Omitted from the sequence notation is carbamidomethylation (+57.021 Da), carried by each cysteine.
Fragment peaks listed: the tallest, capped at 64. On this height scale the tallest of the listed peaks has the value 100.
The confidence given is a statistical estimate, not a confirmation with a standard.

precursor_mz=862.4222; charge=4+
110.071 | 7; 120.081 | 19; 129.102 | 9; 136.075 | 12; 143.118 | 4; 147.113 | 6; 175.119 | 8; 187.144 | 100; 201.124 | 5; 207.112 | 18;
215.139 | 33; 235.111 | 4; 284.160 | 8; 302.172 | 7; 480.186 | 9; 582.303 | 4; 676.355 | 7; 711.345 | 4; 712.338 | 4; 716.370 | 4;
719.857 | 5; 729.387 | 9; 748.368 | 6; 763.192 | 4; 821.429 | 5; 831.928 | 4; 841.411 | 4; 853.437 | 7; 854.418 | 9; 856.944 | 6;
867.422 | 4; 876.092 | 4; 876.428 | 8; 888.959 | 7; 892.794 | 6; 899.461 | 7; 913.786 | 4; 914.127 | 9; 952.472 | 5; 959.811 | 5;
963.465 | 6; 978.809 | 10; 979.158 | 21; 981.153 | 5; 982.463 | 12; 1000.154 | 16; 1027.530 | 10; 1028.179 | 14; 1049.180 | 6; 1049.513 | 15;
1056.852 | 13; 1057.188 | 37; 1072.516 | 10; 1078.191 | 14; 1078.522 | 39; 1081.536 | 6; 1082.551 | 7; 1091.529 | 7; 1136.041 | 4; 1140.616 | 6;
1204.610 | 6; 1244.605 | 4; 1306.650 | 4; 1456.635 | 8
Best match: TLSFGSDLNYATREDAPIGPHLQSM(ox)PSEQIR
Conf.: 99%
Formula: C148H232N42O51S
Error: +0.7 ppm
Intensity explained: 58%
Bond coverage: 16 of 30
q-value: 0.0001
Organism: Homo sapiens
Measured neutral mass: 3445.660 Da
Peak annotations: 110.071 H immonium, 120.081 F immonium, 136.075 Y immonium, 175.119 y1, 187.144 a2, 201.124 internal LS, 215.139 b2, 284.160 b3-H2O, 302.172 b3, 711.345 y12-NH3++, 716.370 y13-CH4SO++, 719.857 y12++, 729.387 y6, 748.368 y13++, 853.437 y15++, 876.092 y23+++, 876.428 y7, 888.959 y16++, 899.461 y8-CH4SO, 913.786 y24+++, 914.127 y24+++ isotope, 963.465 y8, 981.153 y26+++, 1000.154 y27+++, 1049.180 y28+++, 1049.513 y28+++ isotope, 1078.191 y29+++, 1078.522 y29+++ isotope, 1091.529 y9, 1204.610 y10

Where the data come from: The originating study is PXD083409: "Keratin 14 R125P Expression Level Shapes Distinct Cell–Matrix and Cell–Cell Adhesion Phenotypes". In terms of species, the sample is from Homo sapiens. Experimental condition: material: integrin adhesion complexes from keratinocytes; time: 72 h culture; extract: DTBP-crosslinked integrin adhesion complex isolation, in-gel trypsin digestion. enzyme=trypsin. What were the spectra measured on? Q Exactive HF.